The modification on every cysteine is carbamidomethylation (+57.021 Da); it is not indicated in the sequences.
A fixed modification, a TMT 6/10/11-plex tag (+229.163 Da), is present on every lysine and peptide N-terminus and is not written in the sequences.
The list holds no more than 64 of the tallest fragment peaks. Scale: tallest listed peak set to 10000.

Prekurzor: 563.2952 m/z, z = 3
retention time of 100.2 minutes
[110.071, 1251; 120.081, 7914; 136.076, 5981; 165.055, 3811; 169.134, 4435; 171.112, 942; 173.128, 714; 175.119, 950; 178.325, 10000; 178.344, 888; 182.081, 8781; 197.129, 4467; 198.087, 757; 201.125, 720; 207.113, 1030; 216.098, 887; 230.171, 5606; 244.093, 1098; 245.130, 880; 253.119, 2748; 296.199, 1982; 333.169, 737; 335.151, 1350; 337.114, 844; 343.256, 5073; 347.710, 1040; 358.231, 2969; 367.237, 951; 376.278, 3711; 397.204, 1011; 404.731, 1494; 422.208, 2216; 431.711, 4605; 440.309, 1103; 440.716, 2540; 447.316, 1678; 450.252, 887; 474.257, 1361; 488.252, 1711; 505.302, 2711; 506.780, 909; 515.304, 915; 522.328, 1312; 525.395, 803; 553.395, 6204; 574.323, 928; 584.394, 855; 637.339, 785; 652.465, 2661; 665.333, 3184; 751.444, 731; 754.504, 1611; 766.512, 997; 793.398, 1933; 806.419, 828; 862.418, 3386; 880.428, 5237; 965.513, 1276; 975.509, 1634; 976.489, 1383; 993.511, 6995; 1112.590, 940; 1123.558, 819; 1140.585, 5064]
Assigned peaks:
182.081,y1 +Y
253.119,y2 +A
358.231,b1 +Q
505.302,b2 +F
665.333,b3 +C
793.398,b4 +Q
880.428,b5 +S
993.511,b6 +L
1140.585,b7 +F
862.418,b5-H2O
975.509,b6-H2O
976.489,b6-NH3
1123.558,b7-NH3
637.339,a3
965.513,a6
1112.590,a7
296.199,internal PVV
367.237,internal PVVA
120.081,immonium F
136.076,immonium Y
230.171,whole tag
Candidate peptides:
1. QFCQSLFPVVAY: 99%
Modifications: only the fixed ones; Chemical formula: C77[13C]4H119N16[15N]O20S; Precursor mass error: -0.3 ppm; Matched intensity: 47%; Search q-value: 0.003; Protein: Spermidine synthase (SRM, P19623); Residues: 222-233; Taxon: Homo sapiens; Order not fixed by the main ion series: P8-V10

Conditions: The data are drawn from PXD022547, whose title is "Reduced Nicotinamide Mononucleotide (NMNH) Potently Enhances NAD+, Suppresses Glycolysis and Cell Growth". The sample is from Homo sapiens. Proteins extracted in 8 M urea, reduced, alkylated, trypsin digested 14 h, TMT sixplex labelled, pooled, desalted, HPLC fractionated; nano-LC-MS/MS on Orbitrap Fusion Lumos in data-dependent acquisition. Recorded for this sample: material: cultured cells. Proteins were cut into peptides with trypsin. Setup: Orbitrap Fusion Lumos, HCD.